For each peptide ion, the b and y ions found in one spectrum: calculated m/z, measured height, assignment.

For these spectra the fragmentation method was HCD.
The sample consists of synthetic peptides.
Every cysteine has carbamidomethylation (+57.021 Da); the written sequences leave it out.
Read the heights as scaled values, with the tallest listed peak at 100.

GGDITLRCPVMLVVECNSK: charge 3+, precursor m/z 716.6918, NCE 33
115.050 5 b2
147.113 22 y1
230.077 18 b3
234.145 5 y2
343.161 6 b4
348.188 14 y3
368.668 4 y6^2+
437.216 7 b8^2+
485.742 16 b9^2+
508.218 40 y4
535.277 30 b10^2+
600.797 21 b11^2+
637.261 63 y5
657.339 11 b12^2+
713.394 19 b7
736.329 100 y6
835.398 66 y7
873.425 29 b8
903.457 25 y15^2+
948.482 44 y8
1069.546 39 b10
1079.522 42 y9
1200.586 36 b11
1313.670 7 b12

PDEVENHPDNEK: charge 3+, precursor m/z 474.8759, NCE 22
147.113 8 y1
213.087 20 b2
301.643 13 y5^2+
342.130 11 b3
370.172 6 y6^2+
390.198 7 y3
411.175 39 b7^2+
427.194 25 y7^2+
441.198 6 b4
491.715 9 y8^2+
517.215 9 b9^2+
541.249 21 y9^2+
570.241 10 b5
574.236 2 b10^2+
602.278 57 y5
605.770 60 y10^2+
638.757 17 b11^2+
663.284 100 y11^2+
684.284 9 b6
821.342 5 b7
982.422 2 y8

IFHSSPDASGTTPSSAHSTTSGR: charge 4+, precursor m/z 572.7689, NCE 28
363.176 3 y11^3+
373.183 1 y7^2+
392.685 3 b7^2+
396.858 3 y12^3+
398.219 2 b3
428.203 3 b8^2+
452.218 1 y9^2+
471.719 2 b9^2+
495.734 2 y10^2+
500.230 1 b10^2+
521.268 2 y5
544.260 46 y11^2+
550.754 3 b11^2+
560.925 1 b17^3+
572.283 100 b5
572.931 14 y18^3+
594.784 11 y12^2+
608.300 3 y6
645.308 7 y13^2+
673.818 12 y14^2+
686.312 2 b21^3+
717.334 7 y15^2+
745.359 2 y7
752.853 2 y16^2+
784.362 5 b7
855.400 5 b8
942.432 2 b9
999.453 1 b10
1087.513 1 y11

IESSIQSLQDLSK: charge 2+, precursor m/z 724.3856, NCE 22
147.113 10 y1
234.145 29 y2
243.134 100 b2
330.166 21 b3
347.229 10 y3
417.198 21 b4
459.748 3 y8^2+
462.256 25 y4
516.290 5 y9^2+
530.282 30 b5
559.806 2 y10^2+
590.314 27 y5
603.322 37 y11^2+
658.341 24 b6
667.844 15 y12^2+
703.398 21 y6
745.373 7 b7
790.430 76 y7
858.457 6 b8
918.489 95 y8
986.515 6 b9
1031.573 23 y9
1101.542 7 b10
1118.605 22 y10
1205.637 98 y11
1214.626 7 b11
1301.658 3 b12
1334.680 7 y12

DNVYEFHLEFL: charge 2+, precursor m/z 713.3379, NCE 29
132.102 8 y1
230.077 100 b2
279.170 27 y2
329.146 25 b3
492.209 2 b4
521.297 1 y4
574.256 1 b9^2+
598.803 1 y9^2+
621.251 1 b5
647.791 1 b10^2+
658.356 6 y5
768.320 1 b6
805.424 8 y6
905.379 3 b7
934.467 10 y7
1018.463 3 b8
1097.530 25 y8
1147.505 14 b9
1196.599 5 y9
1294.574 2 b10

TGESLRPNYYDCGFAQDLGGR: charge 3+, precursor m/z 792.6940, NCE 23
159.076 12 b2
175.119 3 y1
232.140 6 y2
288.119 10 b3
289.162 27 y3
323.169 5 y6^2+
358.688 5 y7^2+
375.151 4 b4
402.246 19 y4
428.220 2 b8^2+
432.222 7 y8^2+
460.733 3 y9^2+
488.235 2 b5
509.751 15 b9^2+
517.273 33 y5
540.748 21 y10^2+
591.283 10 b10^2+
598.262 5 y11^2+
644.336 30 b6
645.331 63 y6
648.796 22 b11^2+
679.793 6 y12^2+
716.369 100 y7
728.812 14 b12^2+
757.322 26 b13^2+
761.325 2 y13^2+
830.857 27 b14^2+
855.432 9 b8
863.437 26 y8
866.375 15 b15^2+
866.873 29 y15^2+
920.458 50 y9
930.404 4 b16^2+
944.923 12 y16^2+
987.918 6 b17^2+
1001.465 7 y17^2+
1018.495 22 b9
1044.460 4 b18^2+
1044.981 22 y18^2+
1080.489 22 y10
1101.481 1 b20^2+
1109.503 9 y19^2+
1138.013 5 y20^2+
1181.559 12 b10
1195.516 26 y11
1296.585 18 b11
1358.579 4 y12
1456.616 5 b12
1513.638 9 b13
1660.706 3 b14
1731.743 2 b15
1732.738 3 y15